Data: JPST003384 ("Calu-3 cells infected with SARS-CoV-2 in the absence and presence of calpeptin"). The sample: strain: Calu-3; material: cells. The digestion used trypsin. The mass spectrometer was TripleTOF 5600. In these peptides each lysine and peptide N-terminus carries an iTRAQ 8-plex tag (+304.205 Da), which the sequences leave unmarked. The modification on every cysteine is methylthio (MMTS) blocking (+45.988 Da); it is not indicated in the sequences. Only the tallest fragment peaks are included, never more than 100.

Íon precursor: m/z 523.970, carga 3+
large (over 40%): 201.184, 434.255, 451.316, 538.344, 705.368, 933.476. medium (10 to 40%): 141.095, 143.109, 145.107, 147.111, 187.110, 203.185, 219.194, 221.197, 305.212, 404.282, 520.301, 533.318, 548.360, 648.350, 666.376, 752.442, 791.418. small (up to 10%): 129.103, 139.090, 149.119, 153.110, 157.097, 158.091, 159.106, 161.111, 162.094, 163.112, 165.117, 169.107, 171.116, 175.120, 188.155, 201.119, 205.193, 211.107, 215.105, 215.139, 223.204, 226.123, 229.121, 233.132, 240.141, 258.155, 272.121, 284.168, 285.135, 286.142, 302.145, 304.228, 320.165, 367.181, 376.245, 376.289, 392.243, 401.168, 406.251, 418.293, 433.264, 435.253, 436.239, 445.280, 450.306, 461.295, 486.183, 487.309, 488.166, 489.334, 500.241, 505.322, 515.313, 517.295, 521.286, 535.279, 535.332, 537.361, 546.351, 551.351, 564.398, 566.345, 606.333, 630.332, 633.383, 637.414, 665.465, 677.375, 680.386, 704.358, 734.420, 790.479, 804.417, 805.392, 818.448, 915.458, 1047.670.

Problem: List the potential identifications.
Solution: EVDGLDVSK
Estimated confidence: confident

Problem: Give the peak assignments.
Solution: 538.344: y2; 451.316: y1; 434.255: b1; 705.368: b4; 933.476: b6; 305.212: tag ion; 648.350: b3; 533.318: b2; 752.442: y4; 637.414: y3; 818.448: b5; 433.264: y5(2+); 406.251: a1; 505.322: a2; 272.121: internal VDG; 734.420: y4-18; 915.458: b6-18; 677.375: a4; 515.313: b2-18; 630.332: b3-18

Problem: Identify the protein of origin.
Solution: Cytoplasmic dynein 1 heavy chain 1 (DYNC1H1, Q14204), residues 532 to 540.

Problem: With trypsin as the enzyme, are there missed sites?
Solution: None were missed.

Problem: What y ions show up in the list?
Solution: y1, y2, y3, y4 and y5.

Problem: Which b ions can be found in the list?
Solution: b1, b2, b3, b4, b5 and b6.